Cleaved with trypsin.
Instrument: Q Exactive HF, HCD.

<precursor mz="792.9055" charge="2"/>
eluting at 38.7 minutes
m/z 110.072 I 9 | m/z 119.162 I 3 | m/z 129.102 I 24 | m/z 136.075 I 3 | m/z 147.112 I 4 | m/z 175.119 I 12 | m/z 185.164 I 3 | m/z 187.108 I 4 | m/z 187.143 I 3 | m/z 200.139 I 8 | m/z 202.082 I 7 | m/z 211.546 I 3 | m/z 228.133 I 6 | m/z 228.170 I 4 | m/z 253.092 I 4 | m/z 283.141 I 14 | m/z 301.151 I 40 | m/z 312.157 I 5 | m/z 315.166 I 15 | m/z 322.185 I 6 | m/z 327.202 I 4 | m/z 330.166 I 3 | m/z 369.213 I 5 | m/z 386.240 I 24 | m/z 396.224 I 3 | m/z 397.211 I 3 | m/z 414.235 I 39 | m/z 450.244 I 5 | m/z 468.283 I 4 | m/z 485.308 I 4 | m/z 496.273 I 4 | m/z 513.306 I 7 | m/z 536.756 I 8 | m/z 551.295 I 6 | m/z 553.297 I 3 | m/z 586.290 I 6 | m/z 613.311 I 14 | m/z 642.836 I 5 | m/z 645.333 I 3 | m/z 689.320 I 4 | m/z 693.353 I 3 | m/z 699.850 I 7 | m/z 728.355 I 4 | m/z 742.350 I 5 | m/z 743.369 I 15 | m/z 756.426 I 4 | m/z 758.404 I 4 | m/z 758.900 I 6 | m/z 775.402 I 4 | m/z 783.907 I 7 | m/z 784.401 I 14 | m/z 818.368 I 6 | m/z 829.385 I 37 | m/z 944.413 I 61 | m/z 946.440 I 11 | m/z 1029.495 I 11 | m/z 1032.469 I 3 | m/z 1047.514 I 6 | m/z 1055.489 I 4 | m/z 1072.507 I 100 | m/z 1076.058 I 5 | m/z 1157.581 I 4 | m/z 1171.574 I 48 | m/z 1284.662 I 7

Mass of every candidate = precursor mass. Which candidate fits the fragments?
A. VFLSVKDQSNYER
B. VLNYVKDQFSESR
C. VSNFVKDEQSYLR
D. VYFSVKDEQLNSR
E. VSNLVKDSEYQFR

VSNLVKDSEYQFR, choice E. Matched b and y ions stand at 2 for A, 3 for B, 8 for C, 2 for D and 20 for E.

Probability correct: 99%
Peak assignments:
175.119 → y1+
322.185 → y2+
450.244 → y3+
613.311 → y4+
742.350 → y5+
829.385 → y6+
944.413 → y7+
1072.507 → y8+
536.756 → y8++
1171.574 → y9+
586.290 → y9++
1284.662 → y10+
642.836 → y10++
699.850 → y11++
743.369 → y12++
187.108 → b2+
301.151 → b3+
414.235 → b4+
513.306 → b5+
756.426 → b7+
1055.489 → y8-NH3+
283.141 → b3-H2O+
396.224 → b4-H2O+
397.211 → b4-NH3+
496.273 → b5-NH3+
386.240 → a4+
485.308 → a5+
783.907 → precursor-H2O++
200.139 → int. NL-CO
202.082 → int. SN
228.133 → int. NL
228.170 → int. VK
315.166 → int. SNL
327.202 → int. NLV
136.075 → imm. Y